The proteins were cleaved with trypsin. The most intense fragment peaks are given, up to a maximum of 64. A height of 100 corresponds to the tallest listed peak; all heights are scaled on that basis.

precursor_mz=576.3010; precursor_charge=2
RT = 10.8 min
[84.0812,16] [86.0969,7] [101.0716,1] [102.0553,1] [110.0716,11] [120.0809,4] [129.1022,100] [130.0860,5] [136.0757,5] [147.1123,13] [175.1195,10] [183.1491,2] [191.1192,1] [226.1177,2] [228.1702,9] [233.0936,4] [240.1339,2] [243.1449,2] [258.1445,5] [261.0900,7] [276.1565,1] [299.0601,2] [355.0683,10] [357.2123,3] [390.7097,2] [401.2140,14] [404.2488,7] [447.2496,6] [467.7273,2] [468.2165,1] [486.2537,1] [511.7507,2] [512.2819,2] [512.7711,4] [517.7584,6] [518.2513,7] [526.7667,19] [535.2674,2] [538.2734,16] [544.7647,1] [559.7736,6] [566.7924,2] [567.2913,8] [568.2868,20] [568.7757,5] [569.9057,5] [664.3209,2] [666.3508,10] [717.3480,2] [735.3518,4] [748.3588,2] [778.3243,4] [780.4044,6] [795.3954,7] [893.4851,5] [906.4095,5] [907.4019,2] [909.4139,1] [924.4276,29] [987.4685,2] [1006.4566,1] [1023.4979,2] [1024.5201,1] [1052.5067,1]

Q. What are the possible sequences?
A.
#1 VKEEFDKEK (very strong, 99%)

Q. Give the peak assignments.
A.
147.1123	y1
276.1565	y2
404.2488	y3
666.3508	y5
795.3954	y6
924.4276	y7
526.7667	y8++
228.1702	b2
357.2123	b3
486.2537	b4
748.3588	b6
129.1022	y1-H2O
130.0860	y1-NH3
258.1445	y2-H2O
906.4095	y7-H2O
907.4019	y7-NH3
517.7584	y8-H2O++
518.2513	y8-NH3++
987.4685	b8-H2O
567.2913	prec-H2O++
84.0812	immonium K-NH3
102.0553	immonium E
120.0809	immonium F

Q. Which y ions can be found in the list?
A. y1, y2, y3, y5, y6, y7 and y8.

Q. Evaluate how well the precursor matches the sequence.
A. Calculation gives m/z 576.3008, hence an error of +0.4 ppm.